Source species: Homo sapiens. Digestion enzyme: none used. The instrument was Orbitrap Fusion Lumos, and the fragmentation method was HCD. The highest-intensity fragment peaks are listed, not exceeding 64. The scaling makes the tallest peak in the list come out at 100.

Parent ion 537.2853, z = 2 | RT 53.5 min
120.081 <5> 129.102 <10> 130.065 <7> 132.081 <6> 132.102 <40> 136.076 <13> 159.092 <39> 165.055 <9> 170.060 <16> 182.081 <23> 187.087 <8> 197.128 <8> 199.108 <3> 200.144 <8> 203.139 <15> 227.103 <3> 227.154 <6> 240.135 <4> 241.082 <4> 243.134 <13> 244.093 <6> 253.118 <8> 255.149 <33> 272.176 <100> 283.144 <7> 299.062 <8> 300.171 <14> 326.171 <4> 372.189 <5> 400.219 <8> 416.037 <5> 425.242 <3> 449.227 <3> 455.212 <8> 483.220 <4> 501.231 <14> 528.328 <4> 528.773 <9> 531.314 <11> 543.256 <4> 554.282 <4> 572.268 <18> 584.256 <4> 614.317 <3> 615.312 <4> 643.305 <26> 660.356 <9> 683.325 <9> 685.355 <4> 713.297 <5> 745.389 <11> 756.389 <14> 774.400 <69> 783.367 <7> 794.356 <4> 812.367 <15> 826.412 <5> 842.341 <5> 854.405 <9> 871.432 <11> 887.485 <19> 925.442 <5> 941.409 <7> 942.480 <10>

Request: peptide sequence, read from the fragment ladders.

The precursor at m/z 537.2853 with charge 2+ has a neutral mass of 1072.556 Da.

Stepping through the y ions from the C-terminus, beginning from water plus a proton (19.018):
y1 132.102: +113.084 = L/I
y2 203.139: +71.037 = A
y ion 531.314: +328.175 = a gap of unknown composition
y ion 660.356: +129.042 = E
y ion 774.400: +114.044 = N
y ion 887.485: +113.085 = L/I
From the last y ion up to MH+: 186.08 = W

For the b series, read from the N-terminus and start from a proton (1.007):
b2 300.171: +299.164 = a gap that fits L/I + W (order open)
b4 543.256: +243.085 = a gap that fits D + Q, or E + N, or G + W (order open)
b ion 871.432: +328.176 = a gap of unknown composition
Going from the last b ion to the whole peptide (MH+ minus water): 184.12 = a gap that fits A + L/I (order open)

From these steps alone: WLNE[328.176 Da]AL. I and L are not distinguished.

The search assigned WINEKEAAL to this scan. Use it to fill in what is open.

KEA accounts for the 328.176 gap (calc. 328.175).
Peptide mass: 1072.555 Da (calculated).

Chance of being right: 99%
Assignments:
m/z 132.102: y1+
m/z 159.092: immonium W
m/z 203.139: y2+
m/z 244.093: int NE
m/z 272.176: a2+
m/z 300.171: b2+
m/z 372.189: int NEK
m/z 400.219: int KEAA
m/z 501.231: int NEKE
m/z 528.773: p-NH3++
m/z 531.314: y5+
m/z 543.256: b4+
m/z 660.356: y6+
m/z 756.389: y7-H2O+
m/z 774.400: y7+
m/z 783.367: b6-NH3+
m/z 854.405: b7-NH3+
m/z 871.432: b7+
m/z 887.485: y8+
m/z 925.442: b8-NH3+